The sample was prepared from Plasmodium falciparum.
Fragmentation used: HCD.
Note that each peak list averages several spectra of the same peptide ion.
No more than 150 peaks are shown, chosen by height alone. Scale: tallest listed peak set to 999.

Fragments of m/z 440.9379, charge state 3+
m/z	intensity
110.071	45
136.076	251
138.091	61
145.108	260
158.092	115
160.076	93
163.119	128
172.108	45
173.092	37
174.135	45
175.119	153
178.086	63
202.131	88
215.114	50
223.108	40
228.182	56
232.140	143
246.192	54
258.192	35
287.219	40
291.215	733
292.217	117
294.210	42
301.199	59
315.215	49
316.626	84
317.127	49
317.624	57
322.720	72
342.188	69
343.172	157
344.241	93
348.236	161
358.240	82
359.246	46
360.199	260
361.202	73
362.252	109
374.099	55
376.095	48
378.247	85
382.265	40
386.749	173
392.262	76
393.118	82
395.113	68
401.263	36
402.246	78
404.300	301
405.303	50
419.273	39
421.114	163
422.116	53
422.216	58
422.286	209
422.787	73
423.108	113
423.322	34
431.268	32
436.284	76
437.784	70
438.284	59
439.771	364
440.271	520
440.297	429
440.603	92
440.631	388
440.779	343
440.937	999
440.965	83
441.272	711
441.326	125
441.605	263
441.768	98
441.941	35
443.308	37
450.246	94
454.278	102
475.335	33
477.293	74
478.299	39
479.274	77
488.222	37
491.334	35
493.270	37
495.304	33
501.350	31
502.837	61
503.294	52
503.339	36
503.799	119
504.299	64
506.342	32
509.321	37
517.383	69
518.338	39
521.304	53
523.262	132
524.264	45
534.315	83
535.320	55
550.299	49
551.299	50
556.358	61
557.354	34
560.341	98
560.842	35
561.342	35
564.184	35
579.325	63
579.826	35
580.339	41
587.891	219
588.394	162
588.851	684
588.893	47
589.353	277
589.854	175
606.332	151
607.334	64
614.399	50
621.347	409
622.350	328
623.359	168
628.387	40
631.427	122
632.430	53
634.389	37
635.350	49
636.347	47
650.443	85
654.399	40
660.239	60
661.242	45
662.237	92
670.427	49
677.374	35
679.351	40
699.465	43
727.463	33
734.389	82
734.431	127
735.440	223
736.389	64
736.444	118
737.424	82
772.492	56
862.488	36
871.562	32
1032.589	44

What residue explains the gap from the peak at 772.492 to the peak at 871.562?
Observed 99.070, residue mass 99.068, matched to valine (V).

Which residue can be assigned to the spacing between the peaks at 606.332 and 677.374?
For a gap of 71.042, the match is alanine (A), with residue mass 71.037.

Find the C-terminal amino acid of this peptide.
Arginine, R.

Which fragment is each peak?
175.12 -> y1+ +R | 450.25 -> y3+ +FQ | 606.33 -> y5+ +GV | 677.37 -> y6+ +A | 734.39 -> y7+ +G | 503.80 -> y8++ +K(+144.10) | 560.34 -> y9++ +L | 202.13 -> b1+ +(+144.10)-G | 315.22 -> b2+ +L | 294.21 -> b3++ +K(+144.10) | 322.72 -> b4++ +G | 358.24 -> b5++ +A | 772.49 -> b6+ +G | 386.75 -> b6++ | 871.56 -> b7+ +V | 436.28 -> b7++ | 158.09 -> y1-NH3+ | 174.14 -> a1+ | 287.22 -> a2+ | 440.94 -> p+++ | 145.11 -> tag ion | 441.27 -> p+++ isotope | 441.61 -> p+++ 2nd isotope | 441.94 -> p+++ 3rd isotope | 504.30 -> y8++ isotope | 560.84 -> y9++ isotope | 561.34 -> y9++ 2nd isotope | 607.33 -> y5+ isotope

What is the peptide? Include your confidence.
(+144.10)-GLK(+144.10)GAGVFQR
Reliability: very high

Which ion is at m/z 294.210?
m/z: 294.210 | Ion: b3++ | Description: the first 3 residues (GLK), charge 2+